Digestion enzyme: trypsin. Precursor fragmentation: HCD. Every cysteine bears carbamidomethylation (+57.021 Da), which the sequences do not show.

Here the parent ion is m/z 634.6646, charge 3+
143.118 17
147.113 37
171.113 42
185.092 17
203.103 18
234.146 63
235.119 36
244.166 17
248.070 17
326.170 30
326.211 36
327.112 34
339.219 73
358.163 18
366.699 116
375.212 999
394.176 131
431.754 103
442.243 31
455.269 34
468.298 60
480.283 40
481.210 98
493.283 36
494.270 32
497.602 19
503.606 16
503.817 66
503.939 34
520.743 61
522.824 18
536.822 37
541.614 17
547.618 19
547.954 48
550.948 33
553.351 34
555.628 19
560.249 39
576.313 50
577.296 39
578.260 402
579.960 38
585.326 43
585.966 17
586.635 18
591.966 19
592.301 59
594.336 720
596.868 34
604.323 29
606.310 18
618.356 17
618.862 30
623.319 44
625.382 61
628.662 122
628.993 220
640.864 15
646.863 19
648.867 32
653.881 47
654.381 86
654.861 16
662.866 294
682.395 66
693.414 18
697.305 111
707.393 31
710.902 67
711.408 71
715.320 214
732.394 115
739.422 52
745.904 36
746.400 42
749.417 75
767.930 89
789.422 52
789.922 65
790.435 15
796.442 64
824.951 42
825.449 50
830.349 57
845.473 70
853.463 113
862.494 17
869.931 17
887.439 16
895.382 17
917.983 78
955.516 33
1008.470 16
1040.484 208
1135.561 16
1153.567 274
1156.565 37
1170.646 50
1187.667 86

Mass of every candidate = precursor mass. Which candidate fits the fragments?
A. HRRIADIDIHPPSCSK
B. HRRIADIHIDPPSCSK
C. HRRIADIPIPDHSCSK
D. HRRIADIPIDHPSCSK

Answer: D

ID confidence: very high, 99%
What each peak is:
mz,ion
147.113,y1+
234.146,y2+
394.176,y3+
481.210,y4+
578.260,y5+
715.320,y6+
358.163,y6++
830.349,y7+
1040.484,y9+
520.743,y9++
1153.567,y10+
749.417,b6+
375.212,b6++
862.494,b7+
431.754,b7++
480.283,b8++
536.822,b9++
1187.667,b10+
594.336,b10++
662.866,b11++
560.249,y5-H2O+
697.305,y6-H2O+
1135.561,y10-H2O+
732.394,b6-NH3+
366.699,b6-NH3++
845.473,b7-NH3+
1170.646,b10-NH3+
585.326,b10-H2O++
745.904,b13-H2O++
746.400,b13-NH3++
869.931,b15-NH3++
628.662,precursor-H2O+++
628.993,precursor-NH3+++
185.092,PS internal
235.119,HP internal
248.070,SC internal
326.170,DIP internal